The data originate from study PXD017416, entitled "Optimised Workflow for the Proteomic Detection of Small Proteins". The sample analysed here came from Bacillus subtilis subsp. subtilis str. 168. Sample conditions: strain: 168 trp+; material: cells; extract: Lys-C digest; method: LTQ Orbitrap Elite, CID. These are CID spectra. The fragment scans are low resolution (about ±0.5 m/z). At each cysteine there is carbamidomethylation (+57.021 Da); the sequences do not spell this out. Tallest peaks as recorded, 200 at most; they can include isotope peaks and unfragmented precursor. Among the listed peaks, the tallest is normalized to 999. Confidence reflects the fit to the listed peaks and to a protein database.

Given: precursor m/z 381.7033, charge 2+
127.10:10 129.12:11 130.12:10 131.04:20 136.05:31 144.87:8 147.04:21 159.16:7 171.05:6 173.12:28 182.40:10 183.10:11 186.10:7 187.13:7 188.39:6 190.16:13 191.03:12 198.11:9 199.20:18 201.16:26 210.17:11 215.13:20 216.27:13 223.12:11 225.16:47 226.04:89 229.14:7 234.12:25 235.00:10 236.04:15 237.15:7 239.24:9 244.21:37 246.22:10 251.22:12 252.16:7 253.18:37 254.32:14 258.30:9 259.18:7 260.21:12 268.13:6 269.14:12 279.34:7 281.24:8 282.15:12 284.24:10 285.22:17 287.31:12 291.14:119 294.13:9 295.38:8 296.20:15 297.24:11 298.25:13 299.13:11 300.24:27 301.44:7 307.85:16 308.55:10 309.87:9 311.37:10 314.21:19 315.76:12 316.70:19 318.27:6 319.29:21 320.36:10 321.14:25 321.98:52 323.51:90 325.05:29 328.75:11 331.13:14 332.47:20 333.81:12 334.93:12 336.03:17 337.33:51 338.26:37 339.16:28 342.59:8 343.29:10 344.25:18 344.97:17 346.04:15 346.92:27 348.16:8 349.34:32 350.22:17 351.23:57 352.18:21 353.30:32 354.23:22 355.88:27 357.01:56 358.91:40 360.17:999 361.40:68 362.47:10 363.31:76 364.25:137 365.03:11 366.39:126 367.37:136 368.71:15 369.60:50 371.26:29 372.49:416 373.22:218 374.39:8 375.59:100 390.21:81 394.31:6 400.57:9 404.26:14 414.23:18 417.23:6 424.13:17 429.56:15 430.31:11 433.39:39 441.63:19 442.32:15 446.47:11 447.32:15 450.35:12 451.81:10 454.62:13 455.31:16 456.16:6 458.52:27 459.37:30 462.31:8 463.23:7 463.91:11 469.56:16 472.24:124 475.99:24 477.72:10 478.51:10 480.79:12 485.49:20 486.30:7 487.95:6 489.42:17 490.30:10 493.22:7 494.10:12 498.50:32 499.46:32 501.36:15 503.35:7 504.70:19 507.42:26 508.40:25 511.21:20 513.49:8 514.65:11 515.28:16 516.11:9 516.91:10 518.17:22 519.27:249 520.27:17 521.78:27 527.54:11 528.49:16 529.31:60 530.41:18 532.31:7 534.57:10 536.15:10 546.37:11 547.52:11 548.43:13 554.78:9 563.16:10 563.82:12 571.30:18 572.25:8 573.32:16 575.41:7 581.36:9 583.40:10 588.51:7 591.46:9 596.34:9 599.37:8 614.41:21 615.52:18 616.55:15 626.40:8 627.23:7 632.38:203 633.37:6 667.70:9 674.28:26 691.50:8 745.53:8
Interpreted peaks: 131.04 is b1, 147.04 is y1, 226.04 is b2-H2O, 234.12 is y2, 244.21 is b2, 291.14 is y3, 372.49 is p-H2O++, 373.22 is b3, 374.39 is b3 isotope, 390.21 is y4, 472.24 is b4, 519.27 is y5, 520.27 is y5 isotope, 529.31 is b5, 530.41 is b5 isotope, 614.41 is y6-H2O, 632.38 is y6, 633.37 is y6 isotope
Peptide: (carb)-SIEVGSK
Reliability: probable
Next best: none
Modifications: carbamylation on the N-terminus; Formula: C31H55N9O13; Calculated mass: 761.3919 Da; Error: +0.1 ppm; Intensity explained: 28%; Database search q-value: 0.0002